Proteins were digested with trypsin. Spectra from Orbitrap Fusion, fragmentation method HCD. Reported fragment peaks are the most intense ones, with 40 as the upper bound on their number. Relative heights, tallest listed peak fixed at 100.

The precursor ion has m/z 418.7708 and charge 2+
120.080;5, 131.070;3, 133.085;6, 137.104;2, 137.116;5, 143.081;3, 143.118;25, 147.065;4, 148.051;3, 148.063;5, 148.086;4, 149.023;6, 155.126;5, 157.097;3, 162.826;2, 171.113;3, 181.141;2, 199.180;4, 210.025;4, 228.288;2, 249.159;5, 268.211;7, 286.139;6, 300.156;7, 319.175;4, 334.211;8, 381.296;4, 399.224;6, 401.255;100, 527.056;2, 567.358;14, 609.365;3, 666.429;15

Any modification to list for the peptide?
Yes; a heavy SILAC label on K8.

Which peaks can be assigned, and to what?
y1-H2O (137.116) | a2 (143.118) | y1 (155.126) | b2 (171.113) | y2 (268.211) | VGE internal (286.139) | GEI internal (300.156) | y3 (381.296) | LVGE internal (399.224) | y5 (567.358) | y6 (666.429)

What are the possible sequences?
GLVGEIIK[Label:13C(6)15N(2)]
Confidence: 99%

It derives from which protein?
Nucleoside diphosphate kinase A (NME1, P15531), residues 19 to 26; number of other genes with the same peptide: 1.